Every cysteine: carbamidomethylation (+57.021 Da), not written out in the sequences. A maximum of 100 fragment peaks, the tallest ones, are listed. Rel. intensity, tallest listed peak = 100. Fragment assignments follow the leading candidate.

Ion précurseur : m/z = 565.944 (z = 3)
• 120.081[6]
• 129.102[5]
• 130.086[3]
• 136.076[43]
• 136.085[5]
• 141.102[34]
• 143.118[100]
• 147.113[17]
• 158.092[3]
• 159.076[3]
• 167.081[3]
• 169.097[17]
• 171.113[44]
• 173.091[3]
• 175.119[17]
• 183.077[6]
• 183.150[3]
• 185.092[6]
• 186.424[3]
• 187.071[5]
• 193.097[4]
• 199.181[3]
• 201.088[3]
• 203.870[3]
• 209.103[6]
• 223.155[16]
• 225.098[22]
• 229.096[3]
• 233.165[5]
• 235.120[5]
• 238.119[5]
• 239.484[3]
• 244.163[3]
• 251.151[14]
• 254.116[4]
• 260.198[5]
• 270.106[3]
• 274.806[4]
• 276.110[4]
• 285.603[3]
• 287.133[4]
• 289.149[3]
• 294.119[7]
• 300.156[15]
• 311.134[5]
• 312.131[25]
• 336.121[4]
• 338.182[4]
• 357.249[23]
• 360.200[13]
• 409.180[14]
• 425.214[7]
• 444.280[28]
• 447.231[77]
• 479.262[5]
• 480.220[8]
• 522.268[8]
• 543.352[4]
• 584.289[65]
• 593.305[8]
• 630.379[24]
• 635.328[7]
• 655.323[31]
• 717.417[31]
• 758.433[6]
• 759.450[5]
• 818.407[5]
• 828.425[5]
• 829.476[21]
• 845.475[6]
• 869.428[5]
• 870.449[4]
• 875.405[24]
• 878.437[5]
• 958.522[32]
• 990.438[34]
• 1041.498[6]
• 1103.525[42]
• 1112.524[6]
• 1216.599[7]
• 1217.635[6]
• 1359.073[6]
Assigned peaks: y1 +R = 175.119, y3 +NA = 360.200, y4 +S = 447.231, y5 +H = 584.289, y6 +A = 655.323, y8 +GY = 875.405, y9 +N(deam) = 990.438, y10 +I = 1103.525, y11 +I = 1216.599, b2 +AP = 169.097, b5 +SSH = 480.220, b6 +I = 593.305, b9 +IN(deam)G = 878.437, b10 +Y = 1041.498, y1-NH3 = 158.092, b3-H2O = 238.119, a2 = 141.102, PS-H2O internal = 167.081, PS internal = 185.092, AH internal = 209.103, HI-CO internal = 223.155, SH internal = 225.098, HI internal = 251.151, SSH-H2O internal = 294.119, SSH internal = 312.131, N(deam)GY internal = 336.121, SHI internal = 338.182, PSSH internal = 409.180, SSHI internal = 425.214, HIIN(deam) internal = 479.262, PSSHI internal = 522.268, imm. Y = 136.076
Proposed sequence: APSSHIIN(deam)GYAHSNAR
Estimated probability: 99%
Monoisotopic mass: 1694.8125 Da
Share of listed intensity explained: 53%
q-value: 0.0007
Protein's organism: Helicobacter pylori
Observed mass: 1694.810 Da

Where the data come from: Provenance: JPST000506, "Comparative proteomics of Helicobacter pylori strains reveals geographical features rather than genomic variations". Conditions of this sample: organism: Helicobacter pylori. The peptides come from proteins digested with trypsin.